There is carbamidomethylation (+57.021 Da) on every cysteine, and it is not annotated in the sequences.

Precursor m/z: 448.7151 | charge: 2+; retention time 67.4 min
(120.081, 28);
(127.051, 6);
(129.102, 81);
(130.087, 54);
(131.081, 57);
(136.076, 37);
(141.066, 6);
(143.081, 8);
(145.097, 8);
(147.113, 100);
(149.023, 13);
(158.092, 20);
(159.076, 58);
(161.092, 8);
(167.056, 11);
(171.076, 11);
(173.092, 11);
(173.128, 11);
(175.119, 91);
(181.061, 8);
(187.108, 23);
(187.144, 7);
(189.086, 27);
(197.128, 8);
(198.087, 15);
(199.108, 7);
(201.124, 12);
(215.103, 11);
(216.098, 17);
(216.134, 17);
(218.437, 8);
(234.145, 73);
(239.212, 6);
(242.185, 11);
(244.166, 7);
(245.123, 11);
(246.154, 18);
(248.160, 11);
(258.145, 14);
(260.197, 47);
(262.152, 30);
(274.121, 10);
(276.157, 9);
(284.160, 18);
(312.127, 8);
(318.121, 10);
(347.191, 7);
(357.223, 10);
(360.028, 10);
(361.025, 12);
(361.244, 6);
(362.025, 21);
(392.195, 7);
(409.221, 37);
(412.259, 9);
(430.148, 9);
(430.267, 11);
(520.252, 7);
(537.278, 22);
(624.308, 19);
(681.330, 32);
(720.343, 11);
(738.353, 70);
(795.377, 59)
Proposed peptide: TGGGSQFSR
Reliability: 0.99
Mods: none
Formula: C36H57N13O14
Calculated mass: 895.4148 Da
Error: +1.0 ppm
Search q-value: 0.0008
Organism: Aspergillus fumigatus
Measured neutral mass: 895.416 Da
Order not shown by the fragments: none
Assigned peaks: y1 = 175.119, y2 = 262.152, y3 = 409.221, y4 = 537.278, y5 = 624.308, y6 = 681.330, y7 = 738.353, y8 = 795.377, b2 = 159.076, b3 = 216.098, y1-NH3 = 158.092, y2-NH3 = 245.123, y3-NH3 = 392.195, y4-NH3 = 520.252, y7-H2O = 720.343, b2-H2O = 141.066, b3-H2O = 198.087, a2 = 131.081, imm F = 120.081

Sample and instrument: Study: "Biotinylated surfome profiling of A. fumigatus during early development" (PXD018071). The sample under study is from Aspergillus fumigatus CEA10. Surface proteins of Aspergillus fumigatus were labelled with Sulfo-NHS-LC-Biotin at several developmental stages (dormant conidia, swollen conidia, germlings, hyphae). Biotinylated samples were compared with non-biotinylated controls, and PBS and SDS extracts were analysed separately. Recorded for this sample: strain: CEA10; extract: SDS buffer extract. Protease for the digest: trypsin. MS instrument: Q Exactive HF.